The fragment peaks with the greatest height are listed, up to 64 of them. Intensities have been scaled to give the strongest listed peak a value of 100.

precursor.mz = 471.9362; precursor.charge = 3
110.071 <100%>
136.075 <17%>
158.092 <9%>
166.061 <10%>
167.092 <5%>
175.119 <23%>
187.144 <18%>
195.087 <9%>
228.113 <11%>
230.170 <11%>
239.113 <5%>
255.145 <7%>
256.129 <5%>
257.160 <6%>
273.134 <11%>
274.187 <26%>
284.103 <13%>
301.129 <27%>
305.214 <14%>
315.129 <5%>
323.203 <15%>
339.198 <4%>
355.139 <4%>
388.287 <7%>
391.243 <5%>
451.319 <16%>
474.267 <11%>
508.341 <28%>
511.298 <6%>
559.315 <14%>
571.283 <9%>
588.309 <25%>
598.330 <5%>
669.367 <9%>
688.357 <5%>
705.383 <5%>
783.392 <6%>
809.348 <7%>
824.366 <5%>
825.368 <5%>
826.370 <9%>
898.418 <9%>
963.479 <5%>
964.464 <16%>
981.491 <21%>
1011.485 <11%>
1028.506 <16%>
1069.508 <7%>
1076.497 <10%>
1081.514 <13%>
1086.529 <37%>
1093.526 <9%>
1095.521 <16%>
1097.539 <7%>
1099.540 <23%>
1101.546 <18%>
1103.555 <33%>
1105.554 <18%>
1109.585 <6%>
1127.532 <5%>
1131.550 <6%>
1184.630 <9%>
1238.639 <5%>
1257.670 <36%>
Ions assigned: y1 +K(+304.21) = 451.319, b3 +(+304.21)-RDE = 705.383, b6 +SGN = 963.479, b2-17 = 559.315, b3-17 = 688.357, whole tag = 305.214
Rank 1: (+304.21)-RDESGNK(+304.21) (confidence 0.75) or something else (confidence 0.25)
Neutral mass: 1412.787 Da

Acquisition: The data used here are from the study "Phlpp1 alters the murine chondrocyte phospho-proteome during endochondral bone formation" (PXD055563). The sample was obtained from Mus musculus. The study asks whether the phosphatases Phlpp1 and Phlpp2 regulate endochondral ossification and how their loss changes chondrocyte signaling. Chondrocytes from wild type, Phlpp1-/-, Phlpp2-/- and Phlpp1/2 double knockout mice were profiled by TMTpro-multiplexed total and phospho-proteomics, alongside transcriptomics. The sample: material: chondrocytes; extract: total protein (unenriched); fraction: 11. Protease used: trypsin. Instrument used: Orbitrap Fusion Lumos.